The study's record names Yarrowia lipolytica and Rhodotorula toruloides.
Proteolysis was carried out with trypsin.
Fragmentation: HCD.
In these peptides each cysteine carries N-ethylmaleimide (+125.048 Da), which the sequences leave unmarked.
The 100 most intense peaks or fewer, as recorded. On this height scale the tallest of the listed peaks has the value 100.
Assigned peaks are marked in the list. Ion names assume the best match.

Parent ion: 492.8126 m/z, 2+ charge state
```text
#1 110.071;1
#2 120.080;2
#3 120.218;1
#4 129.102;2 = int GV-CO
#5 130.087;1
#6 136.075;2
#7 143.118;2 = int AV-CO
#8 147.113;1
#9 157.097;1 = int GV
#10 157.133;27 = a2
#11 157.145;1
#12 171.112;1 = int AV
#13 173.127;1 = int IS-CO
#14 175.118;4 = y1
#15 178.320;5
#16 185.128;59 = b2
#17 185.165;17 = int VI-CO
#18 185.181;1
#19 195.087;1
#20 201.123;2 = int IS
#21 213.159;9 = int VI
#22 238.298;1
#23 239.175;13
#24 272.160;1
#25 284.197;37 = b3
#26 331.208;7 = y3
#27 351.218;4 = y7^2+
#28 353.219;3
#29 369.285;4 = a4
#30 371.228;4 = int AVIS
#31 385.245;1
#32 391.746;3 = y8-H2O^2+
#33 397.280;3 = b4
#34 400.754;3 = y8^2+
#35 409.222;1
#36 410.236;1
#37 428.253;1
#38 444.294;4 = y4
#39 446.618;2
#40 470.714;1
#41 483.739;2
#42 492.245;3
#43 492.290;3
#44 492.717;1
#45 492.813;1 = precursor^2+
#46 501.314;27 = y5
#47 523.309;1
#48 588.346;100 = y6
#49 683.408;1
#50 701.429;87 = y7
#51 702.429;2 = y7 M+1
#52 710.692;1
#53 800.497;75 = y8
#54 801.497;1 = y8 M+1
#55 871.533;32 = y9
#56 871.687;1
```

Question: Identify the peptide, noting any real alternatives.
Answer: IAVISGIGVR
How sure: 0.99